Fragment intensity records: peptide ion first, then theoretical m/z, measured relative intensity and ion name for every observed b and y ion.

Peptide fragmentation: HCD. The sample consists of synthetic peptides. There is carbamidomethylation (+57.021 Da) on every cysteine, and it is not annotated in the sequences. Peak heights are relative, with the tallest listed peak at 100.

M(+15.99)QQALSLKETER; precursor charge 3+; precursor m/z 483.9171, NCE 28
mz 175.1190 intens 11 "y1"
mz 276.1013 intens 21 "b2"
mz 304.1616 intens 2 "y2"
mz 331.6770 intens 20 "y5^2+"
mz 388.2191 intens 12 "y6^2+"
mz 404.1598 intens 9 "b3"
mz 405.2092 intens 14 "y3"
mz 431.7351 intens 55 "y7^2+"
mz 475.1969 intens 9 "b4"
mz 488.2771 intens 36 "y8^2+"
mz 523.7957 intens 100 "y9^2+"
mz 534.2518 intens 50 "y4"
mz 587.8250 intens 98 "y10^2+"
mz 651.8542 intens 25 "y11^2+"
mz 662.3468 intens 27 "y5"
mz 675.3130 intens 4 "b6"
mz 775.4308 intens 5 "y6"
mz 862.4629 intens 12 "y7"
mz 975.5469 intens 4 "y8"
mz 1046.5841 intens 2 "y9"

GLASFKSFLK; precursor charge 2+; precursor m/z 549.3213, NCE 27
mz 147.1128 intens 35 "y1"
mz 171.1128 intens 54 "b2"
mz 242.1499 intens 21 "b3"
mz 260.1969 intens 7 "y2"
mz 329.1819 intens 7 "b4"
mz 385.2340 intens 3 "y6^2+"
mz 407.2653 intens 4 "y3"
mz 428.7500 intens 32 "y7^2+"
mz 464.2686 intens 100 "y8^2+"
mz 494.2973 intens 15 "y4"
mz 520.8106 intens 18 "y9^2+"
mz 622.3923 intens 21 "y5"
mz 691.3774 intens 5 "b7"
mz 769.4607 intens 32 "y6"
mz 838.4457 intens 17 "b8"
mz 856.4927 intens 67 "y7"
mz 927.5298 intens 92 "y8"
mz 951.5298 intens 31 "b9"

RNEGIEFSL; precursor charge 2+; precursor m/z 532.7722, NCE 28
mz 132.1019 intens 29 "y1"
mz 219.1339 intens 48 "y2"
mz 285.6534 intens 2 "b5^2+"
mz 350.1747 intens 5 "b6^2+"
mz 366.2024 intens 7 "y3"
mz 400.1939 intens 3 "b3"
mz 423.7089 intens 3 "b7^2+"
mz 457.2154 intens 6 "b4"
mz 467.2249 intens 8 "b8^2+"
mz 570.2994 intens 31 "b5"
mz 699.3420 intens 100 "b6"
mz 846.4105 intens 69 "b7"
mz 933.4424 intens 28 "b8"

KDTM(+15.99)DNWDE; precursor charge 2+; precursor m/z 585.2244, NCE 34
mz 148.0604 intens 100 "y1"
mz 244.1292 intens 11 "b2"
mz 263.0874 intens 69 "y2"
mz 345.1768 intens 6 "b3"
mz 361.1447 intens 2 "b6^2+"
mz 449.1667 intens 4 "y3"
mz 454.1844 intens 5 "b7^2+"
mz 492.2122 intens 8 "b4"
mz 511.6978 intens 1 "b8^2+"
mz 607.2392 intens 16 "b5"
mz 721.2821 intens 29 "b6"
mz 907.3615 intens 10 "b7"
mz 1022.3884 intens 15 "b8"

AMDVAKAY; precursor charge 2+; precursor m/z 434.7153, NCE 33
mz 182.0812 intens 47 "y1"
mz 203.0849 intens 65 "b2"
mz 253.1183 intens 14 "y2"
mz 318.1118 intens 68 "b3"
mz 381.2133 intens 100 "y3"
mz 399.1967 intens 3 "y7^2+"
mz 417.1802 intens 9 "b4"
mz 452.2504 intens 80 "y4"
mz 488.2173 intens 2 "b5"
mz 551.3188 intens 33 "y5"
mz 616.3123 intens 8 "b6"
mz 666.3457 intens 80 "y6"
mz 687.3494 intens 5 "b7"
mz 797.3862 intens 3 "y7"

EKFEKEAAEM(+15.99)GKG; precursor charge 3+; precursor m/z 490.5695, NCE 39
mz 204.1343 intens 75 "y2"
mz 258.1448 intens 43 "b2"
mz 261.1557 intens 100 "y3"
mz 396.2003 intens 4 "b6^2+"
mz 405.2133 intens 54 "b3"
mz 408.1911 intens 89 "y4"
mz 468.7264 intens 21 "y9^2+"
mz 531.7587 intens 7 "b9^2+"
mz 533.2477 intens 18 "y10^2+"
mz 534.2559 intens 79 "b4"
mz 537.2337 intens 46 "y5"
mz 606.7819 intens 14 "y11^2+"
mz 608.2708 intens 68 "y6"
mz 662.3508 intens 7 "b5"
mz 679.3079 intens 68 "y7"
mz 808.3505 intens 32 "y8"
mz 862.4305 intens 4 "b7"
mz 933.4677 intens 4 "b8"
mz 936.4455 intens 11 "y9"
mz 1065.4882 intens 4 "y10"

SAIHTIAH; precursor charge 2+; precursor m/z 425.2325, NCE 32
mz 156.0768 intens 100 "y1"
mz 159.0764 intens 16 "b2"
mz 227.1139 intens 39 "y2"
mz 272.1605 intens 2 "b3"
mz 289.6559 intens 63 "y5^2+"
mz 340.1979 intens 15 "y3"
mz 346.1979 intens 14 "y6^2+"
mz 381.7165 intens 9 "y7^2+"
mz 409.2194 intens 10 "b4"
mz 441.2456 intens 38 "y4"
mz 510.2671 intens 16 "b5"
mz 578.3045 intens 37 "y5"
mz 623.3511 intens 4 "b6"
mz 691.3886 intens 6 "y6"
mz 694.3882 intens 6 "b7"

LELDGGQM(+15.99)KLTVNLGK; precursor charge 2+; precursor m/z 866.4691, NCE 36
mz 147.1128 intens 27 "y1"
mz 204.1343 intens 71 "y2"
mz 243.1339 intens 100 "b2"
mz 317.2183 intens 36 "y3"
mz 356.2180 intens 5 "b3"
mz 431.2613 intens 35 "y4"
mz 530.3297 intens 15 "y5"
mz 585.2878 intens 2 "b6"
mz 631.3774 intens 29 "y6"
mz 688.8638 intens 8 "y13^2+"
mz 744.4614 intens 19 "y7"
mz 860.3818 intens 2 "b8"
mz 872.5564 intens 16 "y8"
mz 988.4768 intens 2 "b9"
mz 1101.5609 intens 5 "b10"
mz 1202.6085 intens 6 "b11"
mz 1261.6932 intens 2 "y12"
mz 1301.6770 intens 2 "b12"
mz 1376.7202 intens 2 "y13"

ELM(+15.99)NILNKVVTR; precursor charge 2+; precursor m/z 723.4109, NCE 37
mz 175.1190 intens 17 "y1"
mz 243.1339 intens 12 "b2"
mz 276.1666 intens 10 "y2"
mz 375.2350 intens 18 "y3"
mz 390.1693 intens 10 "b3"
mz 415.2664 intens 2 "y7^2+"
mz 471.8084 intens 3 "y8^2+"
mz 474.3035 intens 18 "y4"
mz 504.2122 intens 4 "b4"
mz 528.8298 intens 4 "y9^2+"
mz 602.3984 intens 14 "y5"
mz 617.2963 intens 3 "b5"
mz 658.8896 intens 2 "y11^2+"
mz 716.4413 intens 46 "y6"
mz 829.5254 intens 100 "y7"
mz 942.6095 intens 22 "y8"
mz 1056.6523 intens 37 "y9"
mz 1203.6877 intens 3 "y10"

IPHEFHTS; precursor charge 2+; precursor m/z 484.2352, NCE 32
mz 106.0499 intens 5 "y1"
mz 207.0975 intens 33 "y2"
mz 211.1441 intens 22 "b2"
mz 344.1565 intens 16 "y3"
mz 348.2030 intens 9 "b3"
mz 379.1668 intens 67 "y6^2+"
mz 381.1901 intens 12 "b6^2+"
mz 427.6932 intens 100 "y7^2+"
mz 491.2249 intens 17 "y4"
mz 620.2675 intens 28 "y5"
mz 854.3792 intens 16 "y7"

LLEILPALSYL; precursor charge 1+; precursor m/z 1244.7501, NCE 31
mz 227.1754 intens 34 "b2"
mz 295.1652 intens 7 "y2"
mz 356.2180 intens 100 "b3"
mz 382.1973 intens 2 "y3"
mz 469.3021 intens 59 "b4"
mz 495.2813 intens 4 "y4"
mz 582.3861 intens 12 "b5"
mz 663.3712 intens 59 "y6"
mz 750.4760 intens 16 "b7"
mz 776.4553 intens 10 "y7"
mz 863.5601 intens 3 "b8"
mz 950.5921 intens 2 "b9"

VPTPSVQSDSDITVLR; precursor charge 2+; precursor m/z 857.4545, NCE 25
mz 298.1761 intens 18 "b3"
mz 601.4032 intens 9 "y5"
mz 708.8701 intens 100 "y13^2+"
mz 759.3939 intens 27 "y14^2+"
mz 807.9203 intens 36 "y15^2+"
mz 1005.5211 intens 9 "y9"
mz 1133.5797 intens 18 "y10"
mz 1416.7329 intens 27 "y13"
mz 1517.7805 intens 9 "y14"

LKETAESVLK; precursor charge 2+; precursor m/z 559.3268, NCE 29
mz 147.1128 intens 9 "y1"
mz 242.1863 intens 22 "b2"
mz 260.1969 intens 7 "y2"
mz 359.2653 intens 2 "y3"
mz 371.2289 intens 11 "b3"
mz 446.2973 intens 6 "y4"
mz 472.2766 intens 2 "b4"
mz 502.7848 intens 50 "y9^2+"
mz 575.3399 intens 5 "y5"
mz 646.3770 intens 8 "y6"
mz 672.3563 intens 1 "b6"
mz 747.4247 intens 29 "y7"
mz 759.3883 intens 1 "b7"
mz 858.4567 intens 18 "b8"
mz 876.4673 intens 100 "y8"
mz 971.5408 intens 4 "b9"
mz 1004.5623 intens 4 "y9"

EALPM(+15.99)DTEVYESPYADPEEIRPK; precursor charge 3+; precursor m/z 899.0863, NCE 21
mz 201.0870 intens 48 "b2"
mz 314.1711 intens 26 "b3"
mz 434.7480 intens 39 "y7^2+"
mz 657.8381 intens 17 "y11^2+"
mz 701.3541 intens 13 "y12^2+"
mz 765.8754 intens 4 "y13^2+"
mz 847.4070 intens 13 "y14^2+"
mz 868.4887 intens 17 "y7"
mz 896.9412 intens 9 "y15^2+"
mz 961.4625 intens 4 "y16^2+"
mz 1011.9864 intens 4 "y17^2+"
mz 1069.4999 intens 9 "y18^2+"
mz 1143.0176 intens 4 "y19^2+"
mz 1191.5439 intens 100 "y20^2+"